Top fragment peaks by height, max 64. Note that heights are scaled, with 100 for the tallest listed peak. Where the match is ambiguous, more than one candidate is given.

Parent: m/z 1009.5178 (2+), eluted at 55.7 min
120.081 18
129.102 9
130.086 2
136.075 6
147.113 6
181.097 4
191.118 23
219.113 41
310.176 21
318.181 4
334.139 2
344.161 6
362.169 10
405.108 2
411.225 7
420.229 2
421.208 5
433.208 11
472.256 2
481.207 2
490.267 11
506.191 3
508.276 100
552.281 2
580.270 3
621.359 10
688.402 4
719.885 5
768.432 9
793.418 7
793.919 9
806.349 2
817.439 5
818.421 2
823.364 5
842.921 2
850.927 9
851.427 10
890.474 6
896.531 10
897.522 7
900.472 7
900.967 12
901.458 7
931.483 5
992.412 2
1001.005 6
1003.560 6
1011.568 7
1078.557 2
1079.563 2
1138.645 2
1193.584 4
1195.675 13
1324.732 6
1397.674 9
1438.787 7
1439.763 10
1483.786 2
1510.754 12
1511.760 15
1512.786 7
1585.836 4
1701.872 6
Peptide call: AFVDFNEGEIKFIPTYK
Confidence: 0.99
PTMs: none
Theoretical neutral mass: 2017.0197 Da
Mass error: +0.7 ppm
From protein: Inositol polyphosphate 5-phosphatase OCRL (OCRL, Q01968)
Residues: 462-478
Precursor neutral mass: 2017.021 Da
Fragment assignments:
147.113  y1
310.176  y2
411.225  y3
508.276  y4
621.359  y5
768.432  y6
896.531  y7
1138.645  y9
1195.675  y10
1324.732  y11
719.885  y12²⁺
1585.836  y13
793.418  y13²⁺
850.927  y14²⁺
900.472  y15²⁺
219.113  b2
318.181  b3
433.208  b4
580.270  b5
823.364  b7
1397.674  b12
1510.754  b13
129.102  y1-H2O
130.086  y1-NH3
490.267  y4-H2O
806.349  b7-NH3
992.412  b9-NH3
191.118  a2
552.281  a5
1001.005  precursor-NH3²⁺
362.169  int. FVD
506.191  int. DFNE
120.081  imm. F
136.075  imm. Y
793.919  y13²⁺ isotope
851.427  y14²⁺ isotope
900.967  y15²⁺ isotope
1511.760  b13 isotope

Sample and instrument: Origin (species): Homo sapiens. Enzymatic digestion was performed using trypsin. Acquired with HCD fragmentation.